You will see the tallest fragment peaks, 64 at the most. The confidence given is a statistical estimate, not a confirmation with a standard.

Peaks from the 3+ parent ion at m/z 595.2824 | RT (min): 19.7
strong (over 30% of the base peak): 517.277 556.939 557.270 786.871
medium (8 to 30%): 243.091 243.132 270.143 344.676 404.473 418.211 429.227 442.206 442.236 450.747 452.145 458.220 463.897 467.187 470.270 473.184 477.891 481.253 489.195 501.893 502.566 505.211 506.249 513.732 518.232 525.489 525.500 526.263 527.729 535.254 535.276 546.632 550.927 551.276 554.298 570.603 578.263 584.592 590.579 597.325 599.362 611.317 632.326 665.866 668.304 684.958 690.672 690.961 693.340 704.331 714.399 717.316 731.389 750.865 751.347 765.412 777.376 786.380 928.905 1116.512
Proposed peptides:
1. DPADNSHTTTQVVHVY (confidence 80%)
Precursor neutral mass: 1782.825 Da
Labelled peaks: [(557.270, "y15+++ iso1"), (556.939, "y15+++"), (517.277, "y4"), (418.211, "y3"), (693.340, "y12++"), (786.380, "y14++"), (777.376, "y14-H2O++"), (750.865, "y13++")]

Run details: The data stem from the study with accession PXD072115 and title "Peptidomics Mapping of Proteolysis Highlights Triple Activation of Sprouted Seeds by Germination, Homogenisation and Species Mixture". The study examines how germination, homogenisation of sprouts and co-incubation of homogenates from different species enhance proteolysis of seed proteins. Peptides released from chickpea, lentil, mung bean and broccoli were profiled in soaked seeds, sprouted seeds, and homogenised sprouts incubated alone or mixed with other species. Note that the instrument was timsTOF Pro.